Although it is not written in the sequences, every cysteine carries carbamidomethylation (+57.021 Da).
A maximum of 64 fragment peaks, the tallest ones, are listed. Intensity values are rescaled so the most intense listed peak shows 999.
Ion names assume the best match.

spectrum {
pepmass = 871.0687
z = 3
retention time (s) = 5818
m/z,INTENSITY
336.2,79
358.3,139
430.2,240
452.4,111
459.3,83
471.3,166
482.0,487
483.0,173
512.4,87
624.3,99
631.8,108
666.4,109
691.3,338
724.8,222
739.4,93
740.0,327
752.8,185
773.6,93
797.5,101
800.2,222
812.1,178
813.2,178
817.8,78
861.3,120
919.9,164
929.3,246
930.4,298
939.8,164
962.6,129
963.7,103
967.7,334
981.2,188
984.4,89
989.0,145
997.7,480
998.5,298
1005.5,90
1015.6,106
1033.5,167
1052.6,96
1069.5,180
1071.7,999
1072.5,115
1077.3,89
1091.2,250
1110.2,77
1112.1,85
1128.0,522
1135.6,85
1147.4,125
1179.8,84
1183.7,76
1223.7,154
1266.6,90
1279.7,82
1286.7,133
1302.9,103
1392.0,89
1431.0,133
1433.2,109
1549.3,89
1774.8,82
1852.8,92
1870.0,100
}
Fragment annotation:
358.3 b3
452.4 y3
471.3 b4
482.0 y7++
739.4 y11++
929.3 y14++
962.6 y7
967.7 b15++
997.7 y15++
1077.3 y8
1128.0 y17++
Assignment: [Formyl]-ESILFHYTDWVDDQRPENYR
P(correct): 80%
Could also be: ES[Formyl]ILFHYTDWVDDQRPENYR (5%)
Precursor neutral mass: 2610.184 Da

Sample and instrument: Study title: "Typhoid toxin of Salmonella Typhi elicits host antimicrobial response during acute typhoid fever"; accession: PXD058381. Organism(s): Homo sapiens. Cleaved with trypsin. For these measurements the instrument was LTQ Orbitrap Elite and fragmentation was done by CID. Expect fragment mass errors of up to 0.5 m/z.